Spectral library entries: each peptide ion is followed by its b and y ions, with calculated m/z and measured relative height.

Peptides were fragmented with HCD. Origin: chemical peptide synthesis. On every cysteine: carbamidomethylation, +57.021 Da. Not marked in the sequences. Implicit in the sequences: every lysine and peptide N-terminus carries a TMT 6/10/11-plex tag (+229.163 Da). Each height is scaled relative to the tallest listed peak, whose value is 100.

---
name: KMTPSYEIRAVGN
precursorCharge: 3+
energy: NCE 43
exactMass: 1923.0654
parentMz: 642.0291
peaks:
  133.061: 25  # y1
  190.082: 15  # y2
  289.151: 3  # y3
  294.218: 83  # b1++
  359.738: 63  # b2++
  410.262: 69  # b3++
  502.304: 70  # b5++
  516.289: 11  # y5
  583.836: 43  # b6++
  587.428: 36  # b1
  629.373: 39  # y6
  648.357: 100  # b7++
  704.899: 18  # b8++
  718.469: 9  # b2
  758.416: 6  # y7
  819.516: 11  # b3
  921.479: 8  # y8
  1003.601: 4  # b5
  1008.511: 12  # y9
  1105.564: 24  # y10
  1206.611: 5  # y11
  1295.707: 3  # b7
  1337.652: 7  # y12

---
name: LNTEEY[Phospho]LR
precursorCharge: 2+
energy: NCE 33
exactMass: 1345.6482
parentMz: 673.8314
peaks:
  175.119: 100  # y1
  288.203: 10  # y2
  343.254: 60  # b1
  457.297: 26  # b2
  531.233: 29  # y3
  558.345: 14  # b3
  660.275: 33  # y4
  687.387: 47  # b4
  789.318: 6  # y5
  816.430: 55  # b5
  890.366: 15  # y6
  1004.408: 35  # y7
  1059.460: 33  # b6
  1172.544: 32  # b7

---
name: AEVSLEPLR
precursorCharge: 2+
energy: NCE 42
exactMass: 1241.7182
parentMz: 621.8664
peaks:
  175.119: 100  # y1
  288.203: 3  # y2
  301.207: 27  # b1
  385.256: 95  # y3
  430.250: 59  # b2
  514.298: 5  # y4
  529.318: 35  # b3
  616.350: 75  # b4
  627.382: 4  # y5
  714.414: 10  # y6
  729.434: 33  # b5
  813.483: 15  # y7
  858.477: 38  # b6
  942.525: 7  # y8
  955.530: 2  # b7

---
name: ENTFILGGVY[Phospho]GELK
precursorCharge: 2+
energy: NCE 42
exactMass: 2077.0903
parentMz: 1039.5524
peaks:
  359.213: 52  # b1
  376.276: 89  # y1
  473.256: 47  # b2
  489.360: 42  # y2
  574.303: 80  # b3
  618.402: 9  # y3
  675.424: 22  # y4
  721.372: 100  # b4
  834.456: 44  # b5
  918.453: 9  # y5
  947.540: 16  # b6
  1004.561: 9  # b7
  1017.522: 8  # y6
  1061.583: 16  # b8
  1074.543: 6  # y7
  1131.565: 13  # y8
  1244.649: 5  # y9

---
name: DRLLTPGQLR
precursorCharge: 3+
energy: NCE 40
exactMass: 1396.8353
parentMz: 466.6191
peaks:
  175.119: 60  # y1
  251.153: 44  # b2++
  285.672: 19  # y5++
  288.203: 7  # y2
  307.695: 6  # b3++
  336.195: 1  # y6++
  345.197: 17  # b1
  364.237: 8  # b4++
  414.761: 26  # b5++
  416.262: 5  # y3
  463.287: 1  # b6++
  473.283: 35  # y4
  491.798: 30  # b7++
  501.298: 6  # b2
  527.330: 12  # y9++
  555.827: 20  # b8++
  570.336: 100  # y5
  612.369: 5  # b9++
  614.382: 3  # b3
  671.383: 19  # y6
  727.466: 2  # b4
  784.468: 15  # y7
  828.514: 4  # b5
  897.552: 11  # y8
  982.588: 7  # b7
  1110.647: 3  # b8